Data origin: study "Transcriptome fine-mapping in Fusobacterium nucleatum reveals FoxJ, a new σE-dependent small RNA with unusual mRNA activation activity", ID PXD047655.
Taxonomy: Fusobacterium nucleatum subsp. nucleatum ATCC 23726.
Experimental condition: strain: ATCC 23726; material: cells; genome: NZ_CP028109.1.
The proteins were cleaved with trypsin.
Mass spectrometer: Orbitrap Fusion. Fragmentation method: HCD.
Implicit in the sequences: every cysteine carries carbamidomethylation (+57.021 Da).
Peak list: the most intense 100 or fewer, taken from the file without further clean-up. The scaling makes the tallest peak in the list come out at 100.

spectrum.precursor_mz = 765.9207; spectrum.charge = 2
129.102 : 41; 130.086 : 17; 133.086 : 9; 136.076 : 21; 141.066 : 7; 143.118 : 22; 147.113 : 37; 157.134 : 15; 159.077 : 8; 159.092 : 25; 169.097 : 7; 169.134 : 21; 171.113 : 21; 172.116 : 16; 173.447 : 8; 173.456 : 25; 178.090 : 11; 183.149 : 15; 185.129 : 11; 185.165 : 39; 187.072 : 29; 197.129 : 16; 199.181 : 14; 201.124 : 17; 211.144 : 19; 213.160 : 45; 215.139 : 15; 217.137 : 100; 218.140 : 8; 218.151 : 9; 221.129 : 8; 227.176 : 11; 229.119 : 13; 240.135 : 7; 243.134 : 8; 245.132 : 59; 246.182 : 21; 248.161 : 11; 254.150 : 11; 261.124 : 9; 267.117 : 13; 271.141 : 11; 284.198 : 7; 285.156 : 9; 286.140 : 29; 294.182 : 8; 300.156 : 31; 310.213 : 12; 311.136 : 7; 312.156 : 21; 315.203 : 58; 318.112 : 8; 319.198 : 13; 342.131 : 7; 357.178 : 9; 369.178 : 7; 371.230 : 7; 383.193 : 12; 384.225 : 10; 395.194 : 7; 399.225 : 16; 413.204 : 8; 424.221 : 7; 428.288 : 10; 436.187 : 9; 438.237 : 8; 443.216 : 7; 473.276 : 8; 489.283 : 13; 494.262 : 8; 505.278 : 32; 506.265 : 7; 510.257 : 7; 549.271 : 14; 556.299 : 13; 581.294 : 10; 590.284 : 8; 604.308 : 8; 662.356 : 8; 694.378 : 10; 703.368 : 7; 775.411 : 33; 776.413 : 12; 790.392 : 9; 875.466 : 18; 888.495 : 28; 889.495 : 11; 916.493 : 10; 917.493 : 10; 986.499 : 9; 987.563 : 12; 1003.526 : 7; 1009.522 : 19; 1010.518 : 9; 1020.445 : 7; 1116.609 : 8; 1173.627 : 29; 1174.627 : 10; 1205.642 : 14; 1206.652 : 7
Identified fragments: 147.113: y1 +K, 248.161: y2 +T, 319.198: y3 +A, 505.278: y4 +W, 775.411: y7 +GNV, 888.495: y8 +I, 987.563: y9 +V, 1116.609: y10 +E, 1173.627: y11 +G, 245.132: b2 +ML, 129.102: y1-H2O, 130.086: y1-NH3, 217.137: a2, 271.141: int. GNV, 284.198: int. LIG, 285.156: int. IGN, 286.140: int. GEV, 300.156: int. IGE, 384.225: int. VIGN, 399.225: int. IGEV, 159.092: imm(W), 218.140: a2 isotope, 776.413: y7 isotope, 889.495: y8 isotope, 1174.627: y11 isotope
Candidate peptides:
1. MLIGEVIGNVWATK, probability 99%
Modified residues: none
Precursor mass error: -0.5 ppm
Matched intensity: 38%
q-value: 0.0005
Source protein: Ethanolamine utilization protein EutN/carboxysome structural protein Ccml (eutN, D5RF30)
Organism: Fusobacterium nucleatum
Residues the ladder does not order: M1-L2, G8-V10